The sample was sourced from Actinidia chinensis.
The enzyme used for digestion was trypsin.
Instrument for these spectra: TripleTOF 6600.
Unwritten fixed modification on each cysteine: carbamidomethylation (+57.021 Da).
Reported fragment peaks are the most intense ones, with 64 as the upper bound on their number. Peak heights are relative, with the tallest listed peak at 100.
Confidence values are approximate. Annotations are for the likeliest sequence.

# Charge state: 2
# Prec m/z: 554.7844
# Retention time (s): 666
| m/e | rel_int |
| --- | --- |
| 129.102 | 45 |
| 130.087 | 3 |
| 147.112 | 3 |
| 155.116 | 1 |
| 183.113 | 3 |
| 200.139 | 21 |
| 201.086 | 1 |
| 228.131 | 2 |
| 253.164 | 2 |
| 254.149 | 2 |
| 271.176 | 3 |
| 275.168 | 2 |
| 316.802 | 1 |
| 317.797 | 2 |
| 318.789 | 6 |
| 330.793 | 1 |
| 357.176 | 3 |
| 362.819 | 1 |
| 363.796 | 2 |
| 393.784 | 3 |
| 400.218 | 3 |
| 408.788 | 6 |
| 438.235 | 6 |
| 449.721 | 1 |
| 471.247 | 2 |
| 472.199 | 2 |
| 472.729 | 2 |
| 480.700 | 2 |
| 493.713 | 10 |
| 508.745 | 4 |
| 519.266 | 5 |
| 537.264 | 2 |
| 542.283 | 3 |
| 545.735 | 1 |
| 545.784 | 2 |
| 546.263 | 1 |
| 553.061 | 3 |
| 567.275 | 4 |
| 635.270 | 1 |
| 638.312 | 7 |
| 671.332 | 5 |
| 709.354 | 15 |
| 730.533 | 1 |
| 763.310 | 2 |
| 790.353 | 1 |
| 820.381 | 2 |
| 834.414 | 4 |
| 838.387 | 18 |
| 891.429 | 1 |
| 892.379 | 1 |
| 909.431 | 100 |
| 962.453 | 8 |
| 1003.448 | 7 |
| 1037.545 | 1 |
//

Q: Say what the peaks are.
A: 147.112 = y1 +K | 275.168 = y2 +Q | 438.235 = y3 +Y | 567.275 = y4 +E | 638.312 = y5 +A | 709.354 = y6 +A | 838.387 = y7 +E | 909.431 = y8 +A | 519.266 = y9 2+ +K | 200.139 = b2 +AK | 271.176 = b3 +A | 400.218 = b4 +E | 542.283 = b6 +AA | 671.332 = b7 +E | 962.453 = b9 +YQ | 129.102 = y1-H2O | 130.087 = y1-NH3 | 820.381 = y7-H2O | 891.429 = y8-H2O | 183.113 = b2-NH3 | 253.164 = b3-H2O | 254.149 = b3-NH3 | 472.729 = b9-H2O 2+ | 545.784 = precursor-H2O 2+ | 546.263 = precursor-NH3 2+ | 201.086 = int. AE

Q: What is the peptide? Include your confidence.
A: {"AKAEAAEYQK": "99%"}